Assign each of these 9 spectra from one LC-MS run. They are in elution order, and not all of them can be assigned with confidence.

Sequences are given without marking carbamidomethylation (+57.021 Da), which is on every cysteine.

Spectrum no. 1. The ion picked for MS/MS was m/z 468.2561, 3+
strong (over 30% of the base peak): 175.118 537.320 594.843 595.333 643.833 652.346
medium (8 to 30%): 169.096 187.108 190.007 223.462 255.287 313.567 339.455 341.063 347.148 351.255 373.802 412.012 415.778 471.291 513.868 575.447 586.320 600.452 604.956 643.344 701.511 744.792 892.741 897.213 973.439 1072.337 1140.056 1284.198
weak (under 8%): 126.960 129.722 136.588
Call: VDDNEETIK(me2)K(me2)R 85% / other 15%
Taxon: Mus musculus
Observed mass: 1401.746 Da
Peak identities: 175.118 y(1), 600.452 y(4), 701.511 y(5), 351.255 y(5)^2+, 415.778 y(6)^2+, 537.320 y(8)^2+, 594.843 y(9)^2+, 652.346 y(10)^2+, 471.291 y(7)-H2O^2+, 586.320 y(9)-NH3^2+, 643.344 y(10)-H2O^2+, 643.833 y(10)-NH3^2+, 187.108 a(2)

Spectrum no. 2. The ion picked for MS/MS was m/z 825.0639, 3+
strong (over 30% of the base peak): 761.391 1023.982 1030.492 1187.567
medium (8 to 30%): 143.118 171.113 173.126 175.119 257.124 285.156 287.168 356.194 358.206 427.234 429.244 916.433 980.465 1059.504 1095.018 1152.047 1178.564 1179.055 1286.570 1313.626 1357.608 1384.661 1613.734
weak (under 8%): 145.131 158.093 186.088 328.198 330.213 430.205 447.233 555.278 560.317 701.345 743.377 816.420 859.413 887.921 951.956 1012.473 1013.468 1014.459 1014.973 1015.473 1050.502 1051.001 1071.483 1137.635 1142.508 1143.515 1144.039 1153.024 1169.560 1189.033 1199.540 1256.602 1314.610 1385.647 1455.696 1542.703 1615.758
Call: (me2)-AANAASGAGGSSAAAGSRPGDGGSLGSGAR 90%
Taxon: Mus musculus
Observed mass: 2472.170 Da
Peak identities: 175.119 y(1), 447.233 y(5), 560.317 y(6), 761.391 y(9), 1030.492 y(12), 701.345 y(16)^2+, 859.413 y(20)^2+, 887.921 y(21)^2+, 916.433 y(22)^2+, 951.956 y(23)^2+, 980.465 y(24)^2+, 1023.982 y(25)^2+, 1059.504 y(26)^2+, 1095.018 y(27)^2+, 1152.047 y(28)^2+, 1187.567 y(29)^2+, 171.113 b(2), 285.156 b(3), 356.194 b(4), 427.234 b(5), 158.093 y(1)-NH3, 430.205 y(5)-NH3, 743.377 y(9)-H2O, 1012.473 y(12)-H2O, 1013.468 y(12)-NH3, 1169.560 y(13)-NH3, 1256.602 y(14)-NH3, 1313.626 y(15)-NH3, 1384.661 y(16)-NH3, 1455.696 y(17)-NH3, 1014.973 y(25)-H2O^2+, 1015.473 y(25)-NH3^2+, 1050.502 y(26)-H2O^2+, 1178.564 y(29)-H2O^2+, 1179.055 y(29)-NH3^2+, 143.118 a(2), 328.198 a(4), 186.088 int(AN), 257.124 int(ANA), 1051.001 y(26)-H2O^2+ 13C

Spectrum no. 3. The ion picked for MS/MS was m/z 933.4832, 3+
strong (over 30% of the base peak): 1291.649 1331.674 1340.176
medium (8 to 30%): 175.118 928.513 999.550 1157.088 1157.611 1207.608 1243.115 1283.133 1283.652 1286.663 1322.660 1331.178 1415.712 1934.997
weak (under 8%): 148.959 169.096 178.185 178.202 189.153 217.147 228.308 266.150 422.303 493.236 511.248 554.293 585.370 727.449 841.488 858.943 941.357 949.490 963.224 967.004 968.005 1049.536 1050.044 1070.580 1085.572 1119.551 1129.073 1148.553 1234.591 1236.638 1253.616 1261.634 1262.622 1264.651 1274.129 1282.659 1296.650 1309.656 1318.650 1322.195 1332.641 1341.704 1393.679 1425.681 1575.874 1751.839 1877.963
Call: (me2+4)-SPPATGSAYGSSQK(me2+4)EESAASGGAAYSK(me2+4)R 90%
Taxon: Mus musculus
Observed mass: 2797.428 Da
Peak identities: 175.118 y(1), 422.303 y(3), 585.370 y(4), 727.449 y(6), 841.488 y(8), 928.513 y(9), 999.550 y(10), 1070.580 y(11), 1157.611 y(12), 1286.663 y(13), 1415.712 y(14), 1575.874 y(15), 1877.963 y(18), 1934.997 y(19), 968.005 y(19)^2+, 1049.536 y(20)^2+, 1157.088 y(23)^2+, 1207.608 y(24)^2+, 1243.115 y(25)^2+, 1291.649 y(26)^2+, 1340.176 y(27)^2+, 217.147 b(2), 1119.551 y(22)-H2O^2+, 1148.553 y(23)-NH3^2+, 1234.591 y(25)-NH3^2+, 1282.659 y(26)-H2O^2+, 1283.133 y(26)-NH3^2+, 1331.178 y(27)-H2O^2+, 1331.674 y(27)-NH3^2+, 189.153 a(2), 169.096 int(PA), 266.150 int(PPA), 511.248 int(PPATGS), 1050.044 y(20)^2+ 13C

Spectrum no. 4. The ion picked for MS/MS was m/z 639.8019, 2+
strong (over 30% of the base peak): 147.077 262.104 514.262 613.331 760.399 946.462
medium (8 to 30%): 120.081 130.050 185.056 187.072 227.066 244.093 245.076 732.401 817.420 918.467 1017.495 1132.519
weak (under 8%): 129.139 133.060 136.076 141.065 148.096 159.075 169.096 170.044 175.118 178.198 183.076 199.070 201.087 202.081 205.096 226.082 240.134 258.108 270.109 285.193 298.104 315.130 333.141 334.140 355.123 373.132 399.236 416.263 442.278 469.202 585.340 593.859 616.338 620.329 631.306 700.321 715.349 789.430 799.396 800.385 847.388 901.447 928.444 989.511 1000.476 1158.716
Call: K(me2)QNDVFGEADQ 85% / other 15%
Taxon: Mus musculus
Observed mass: 1277.589 Da
Peak identities: 147.077 y(1), 262.104 y(2), 333.141 y(3), 285.193 b(2), 399.236 b(3), 514.262 b(4), 613.331 b(5), 760.399 b(6), 817.420 b(7), 946.462 b(8), 1017.495 b(9), 1132.519 b(10), 130.050 y(1)-NH3, 244.093 y(2)-H2O, 245.076 y(2)-NH3, 315.130 y(3)-H2O, 928.444 b(8)-H2O, 1000.476 b(9)-NH3, 129.139 a(1), 585.340 a(5), 732.401 a(6), 789.430 a(7), 918.467 a(8), 989.511 a(9), 159.075 int(GE-CO), 183.076 int(EA-H2O), 187.072 int(GE), 201.087 int(EA), 205.096 int(FG), 258.108 int(GEA), 334.140 int(FGE), 120.081 imm(F)

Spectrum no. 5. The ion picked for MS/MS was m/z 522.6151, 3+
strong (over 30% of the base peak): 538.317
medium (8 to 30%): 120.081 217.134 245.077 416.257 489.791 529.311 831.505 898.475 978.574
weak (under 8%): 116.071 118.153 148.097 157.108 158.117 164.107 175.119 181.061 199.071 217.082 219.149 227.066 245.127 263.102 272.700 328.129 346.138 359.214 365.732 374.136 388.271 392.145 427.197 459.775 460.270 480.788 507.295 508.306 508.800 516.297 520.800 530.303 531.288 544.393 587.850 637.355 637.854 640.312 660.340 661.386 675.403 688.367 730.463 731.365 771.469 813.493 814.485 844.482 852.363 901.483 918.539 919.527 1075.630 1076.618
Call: EDFVPFTGEK(me2)K(me2)GR 90%
Taxon: Mus musculus
Observed mass: 1564.823 Da
Peak identities: 175.119 y(1), 388.271 y(3), 544.393 y(4), 272.700 y(4)^2+, 730.463 y(6), 365.732 y(6)^2+, 831.505 y(7), 416.257 y(7)^2+, 978.574 y(8), 489.791 y(8)^2+, 1075.630 y(9), 538.317 y(9)^2+, 587.850 y(10)^2+, 661.386 y(11)^2+, 245.077 b(2), 392.145 b(3), 157.108 y(1)-H2O, 813.493 y(7)-H2O, 814.485 y(7)-NH3, 480.788 y(8)-H2O^2+, 529.311 y(9)-H2O^2+, 227.066 b(2)-H2O, 374.136 b(3)-H2O, 217.082 a(2), 217.134 int(PF-CO), 245.127 int(PF), 263.102 int(DF), 688.367 int(PFTGEK(me2)), 120.081 imm(F)

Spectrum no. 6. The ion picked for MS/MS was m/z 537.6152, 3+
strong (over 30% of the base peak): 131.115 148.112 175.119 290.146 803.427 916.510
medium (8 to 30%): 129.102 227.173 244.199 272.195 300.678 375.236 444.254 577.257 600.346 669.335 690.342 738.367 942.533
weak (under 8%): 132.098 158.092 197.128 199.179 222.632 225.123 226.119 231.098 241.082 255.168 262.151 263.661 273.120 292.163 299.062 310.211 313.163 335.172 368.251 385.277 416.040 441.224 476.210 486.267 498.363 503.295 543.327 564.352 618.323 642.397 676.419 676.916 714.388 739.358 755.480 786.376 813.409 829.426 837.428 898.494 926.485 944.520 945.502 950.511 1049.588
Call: (me2)-FHQLDIDNPQSIR 90%
Taxon: Mus musculus
Observed mass: 1609.824 Da
Peak identities: 175.119 y(1), 375.236 y(3), 503.295 y(4), 600.346 y(5), 300.678 y(5)^2+, 714.388 y(6), 829.426 y(7), 313.163 b(2), 441.224 b(3), 669.335 b(5), 335.172 b(5)^2+, 158.092 y(1)-NH3, 486.267 y(4)-NH3, 292.163 y(5)-NH3^2+, 148.112 a(1)

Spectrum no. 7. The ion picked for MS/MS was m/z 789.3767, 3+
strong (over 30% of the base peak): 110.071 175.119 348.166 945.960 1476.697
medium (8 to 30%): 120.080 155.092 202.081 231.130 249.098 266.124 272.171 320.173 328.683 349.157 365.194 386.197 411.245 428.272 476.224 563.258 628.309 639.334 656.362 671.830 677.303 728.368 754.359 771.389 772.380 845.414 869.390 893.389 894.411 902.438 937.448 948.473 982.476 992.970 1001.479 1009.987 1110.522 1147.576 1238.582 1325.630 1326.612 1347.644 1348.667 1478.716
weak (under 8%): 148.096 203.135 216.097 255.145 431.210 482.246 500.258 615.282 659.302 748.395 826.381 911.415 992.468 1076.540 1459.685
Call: NLHQ(-nh3)SNFSLSGAQIDDNNPRR 40% / N(-nh3)LHQSNFSLSGAQIDDNNPRR 35% / other 25%
Positional isomers that this scan does not fully resolve.
Observed mass: 2365.108 Da
Peak identities for the first candidate: 175.119 y(1), 428.272 y(3), 656.362 y(5), 328.683 y(5)^2+, 771.389 y(6), 386.197 y(6)^2+, 500.258 y(8)^2+, 628.309 y(11)^2+, 671.830 y(12)^2+, 728.368 y(13)^2+, 845.414 y(15)^2+, 902.438 y(16)^2+, 945.960 y(17)^2+, 1001.479 y(18)^2+, 365.194 b(3), 476.224 b(4), 563.258 b(5), 677.303 b(6), 911.415 b(8), 411.245 y(3)-NH3, 639.334 y(5)-NH3, 320.173 y(5)-NH3^2+, 754.359 y(6)-NH3, 869.390 y(7)-NH3, 982.476 y(8)-NH3, 1110.522 y(9)-NH3, 1238.582 y(11)-NH3, 1325.630 y(12)-NH3, 937.448 y(17)-NH3^2+, 992.468 y(18)-H2O^2+, 992.970 y(18)-NH3^2+, 348.166 b(3)-NH3, 659.302 b(6)-H2O, 893.389 b(8)-H2O, 202.081 int(SN), 216.097 int(SGA), 249.098 int(HQ(-nh3)), 482.246 int(NNPR), 110.071 imm(H), 120.080 imm(F)

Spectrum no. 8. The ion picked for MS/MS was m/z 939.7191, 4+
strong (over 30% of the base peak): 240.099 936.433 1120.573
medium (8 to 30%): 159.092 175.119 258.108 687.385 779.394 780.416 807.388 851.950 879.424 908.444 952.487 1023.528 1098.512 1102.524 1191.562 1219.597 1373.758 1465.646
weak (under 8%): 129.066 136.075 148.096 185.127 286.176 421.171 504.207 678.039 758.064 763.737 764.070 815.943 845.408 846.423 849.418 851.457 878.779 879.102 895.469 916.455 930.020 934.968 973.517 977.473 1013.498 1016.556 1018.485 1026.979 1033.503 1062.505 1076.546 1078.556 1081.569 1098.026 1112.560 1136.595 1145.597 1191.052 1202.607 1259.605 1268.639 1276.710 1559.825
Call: (me2)-SQYTEK(me2)EPSVM(ox)DQESSK(me2)AAWPK(me2)PAGGYQTITGR 40% / other 60%
Observed mass: 3754.847 Da
Peak identities: 175.119 y(1), 895.469 y(8), 952.487 y(9), 1023.528 y(10), 1120.573 y(11), 1276.710 y(12), 1373.758 y(13), 687.385 y(13)^2+, 1559.825 y(14), 780.416 y(14)^2+, 815.943 y(15)^2+, 851.457 y(16)^2+, 1016.556 y(19)^2+, 678.039 y(19)^3+, 763.737 y(21)^3+, 1202.607 y(22)^2+, 879.424 b(22)^3+, 1136.595 y(21)-NH3^2+, 129.066 int(AG), 240.099 int(QE-H2O), 258.108 int(QE), 286.176 int(EK(me2)), 136.075 imm(Y), 159.092 imm(W), 764.070 y(21)^3+ 13C

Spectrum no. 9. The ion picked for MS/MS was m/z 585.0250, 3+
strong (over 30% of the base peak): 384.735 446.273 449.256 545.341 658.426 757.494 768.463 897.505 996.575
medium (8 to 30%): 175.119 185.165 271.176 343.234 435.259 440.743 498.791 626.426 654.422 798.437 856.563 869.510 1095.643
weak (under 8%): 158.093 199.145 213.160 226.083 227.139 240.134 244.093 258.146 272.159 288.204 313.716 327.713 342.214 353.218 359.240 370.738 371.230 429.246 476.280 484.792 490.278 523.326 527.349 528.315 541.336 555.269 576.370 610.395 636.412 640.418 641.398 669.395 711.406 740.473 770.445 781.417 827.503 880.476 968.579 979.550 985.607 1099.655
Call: (me2)-DAVK(me2)ALNK(me2)TTPLLER 30% / other 70%
Observed mass: 1752.053 Da
Peak identities: 175.119 y(1), 985.607 y(8), 1099.655 y(9), 541.336 b(5), 654.422 b(6), 327.713 b(6)^2+, 768.463 b(7), 384.735 b(7)^2+, 158.093 y(1)-NH3, 711.406 y(6)-NH3, 968.579 y(8)-NH3, 484.792 y(8)-NH3^2+, 227.139 b(4)-NH3^2+, 523.326 b(5)-H2O, 636.412 b(6)-H2O, 626.426 a(6), 740.473 a(7)

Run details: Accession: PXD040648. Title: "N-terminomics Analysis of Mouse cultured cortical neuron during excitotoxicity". Taxonomy: Mus musculus. The sample: strain: C57BL/6; material: primary cortical neurons (embryonic, 7 days in vitro); medium: neurobasal medium with B27; extract: N-terminal peptide enrichment (TAILS); fraction: fraction 1. The peptides come from proteins digested with trypsin. Peptides were fragmented with HCD and the spectra were recorded on LTQ Orbitrap.